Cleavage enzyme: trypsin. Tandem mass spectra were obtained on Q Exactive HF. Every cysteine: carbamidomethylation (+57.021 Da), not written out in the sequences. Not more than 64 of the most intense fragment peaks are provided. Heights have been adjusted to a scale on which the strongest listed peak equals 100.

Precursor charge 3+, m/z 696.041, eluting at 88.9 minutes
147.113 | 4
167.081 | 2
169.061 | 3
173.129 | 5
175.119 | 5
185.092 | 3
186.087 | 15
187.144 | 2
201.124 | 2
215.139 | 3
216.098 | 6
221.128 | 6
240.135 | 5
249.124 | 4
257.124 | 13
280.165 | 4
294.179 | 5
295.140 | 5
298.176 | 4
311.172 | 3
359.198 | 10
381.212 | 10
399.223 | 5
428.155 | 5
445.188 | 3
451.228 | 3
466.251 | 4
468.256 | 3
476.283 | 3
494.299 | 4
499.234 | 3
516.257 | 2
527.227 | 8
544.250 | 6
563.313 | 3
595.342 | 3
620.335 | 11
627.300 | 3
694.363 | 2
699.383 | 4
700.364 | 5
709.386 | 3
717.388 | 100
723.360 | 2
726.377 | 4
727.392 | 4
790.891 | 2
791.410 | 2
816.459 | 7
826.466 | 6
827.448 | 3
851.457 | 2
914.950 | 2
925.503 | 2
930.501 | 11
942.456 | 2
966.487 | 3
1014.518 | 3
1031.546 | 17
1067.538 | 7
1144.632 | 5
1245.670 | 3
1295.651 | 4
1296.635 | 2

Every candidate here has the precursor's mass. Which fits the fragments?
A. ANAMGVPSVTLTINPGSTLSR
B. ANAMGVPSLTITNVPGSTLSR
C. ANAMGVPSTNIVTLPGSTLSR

B fits best.

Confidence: 90%
Ion assignments: {"167.081": "int. PS-H2O", "169.061": "b(2)-NH3", "173.129": "int. SL-CO", "175.119": "y(1)", "185.092": "int. PS", "186.087": "b(2)", "187.144": "int. LT-CO", "201.124": "int. SL", "215.139": "int. LT", "216.098": "int. TN", "257.124": "b(3)", "280.165": "int. PSL-H2O", "298.176": "int. PSL", "311.172": "int. NVP", "359.198": "y(7)++", "399.223": "int. PSLT", "428.155": "b(5)-NH3", "445.188": "b(5)", "476.283": "y(4)", "516.257": "a(6)", "527.227": "b(6)-NH3", "544.250": "b(6)", "563.313": "y(5)", "620.335": "y(6)", "699.383": "y(7)-H2O", "700.364": "y(7)-NH3", "717.388": "y(7)", "816.459": "y(8)", "930.501": "y(9)", "1014.518": "y(10)-NH3", "1031.546": "y(10)", "1144.632": "y(11)", "1245.670": "y(12)"}
Probably mixed in: GSITFEGVDITDKSNDIFK (3+, m/z 696.01): y(1) 147.113, y(2) 294.179, y(7) 851.457, y(8) 966.487, y(9) 1067.538, y(11) 1295.651